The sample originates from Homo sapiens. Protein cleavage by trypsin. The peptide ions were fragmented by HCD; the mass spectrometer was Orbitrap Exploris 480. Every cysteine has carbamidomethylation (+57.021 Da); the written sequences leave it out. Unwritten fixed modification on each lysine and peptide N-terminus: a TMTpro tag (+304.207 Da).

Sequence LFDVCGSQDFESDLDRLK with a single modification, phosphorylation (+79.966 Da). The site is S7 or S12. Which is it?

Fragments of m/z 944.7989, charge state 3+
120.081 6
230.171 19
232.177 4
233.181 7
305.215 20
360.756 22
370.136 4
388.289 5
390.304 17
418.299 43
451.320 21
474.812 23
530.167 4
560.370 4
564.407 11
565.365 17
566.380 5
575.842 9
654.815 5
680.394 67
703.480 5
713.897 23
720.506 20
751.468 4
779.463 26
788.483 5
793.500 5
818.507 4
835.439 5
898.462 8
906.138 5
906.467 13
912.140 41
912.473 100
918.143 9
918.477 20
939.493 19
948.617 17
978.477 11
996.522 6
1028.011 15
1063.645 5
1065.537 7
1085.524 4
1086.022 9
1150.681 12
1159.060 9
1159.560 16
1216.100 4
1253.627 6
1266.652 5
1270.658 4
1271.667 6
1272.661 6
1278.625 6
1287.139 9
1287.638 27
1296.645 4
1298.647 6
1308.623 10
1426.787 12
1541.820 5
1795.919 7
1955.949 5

The peptide is LFDVCGS(+79.97)QDFESDLDRLK, with the modification on S7. Supporting ion data: y9 2+ at 713.897, y7 at 1150.681 and y9 at 1426.787. Fit: S7, not S12.

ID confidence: very strong
Ion assignments:
m/z 912.473: precursor-H3PO4 3+ iso1
m/z 680.394: b3
m/z 418.299: b1
m/z 912.140: precursor-H3PO4 3+
m/z 779.463: b4
m/z 474.812: y5 2+
m/z 713.897: y9 2+
m/z 360.756: y3 2+
m/z 451.320: y1
m/z 305.215: tag ion
m/z 720.506: y3
m/z 939.493: b5
m/z 390.304: a1
m/z 948.617: y5
m/z 565.365: b2
m/z 1159.560: y17-H3PO4 2+ iso1
m/z 1028.011: y15-H3PO4 2+
m/z 1150.681: y7
m/z 1426.787: y9
m/z 564.407: y2
m/z 978.477: y14-H3PO4 2+
m/z 1308.623: b9-H3PO4
m/z 1159.060: y17-H3PO4 2+
m/z 1086.022: y16-H3PO4 2+ iso1
m/z 575.842: y7 2+
m/z 898.462: y13-H3PO4 2+
m/z 1065.537: b7-H3PO4
m/z 1795.919: y13-H3PO4
m/z 996.522: b6
m/z 120.081: F immonium
m/z 1955.949: y14-H3PO4
m/z 703.480: y3-NH3
m/z 1063.645: y6
m/z 1541.820: y10
m/z 835.439: y11 2+
m/z 1085.524: y16-H3PO4 2+
m/z 751.468: a4
m/z 818.507: y4-NH3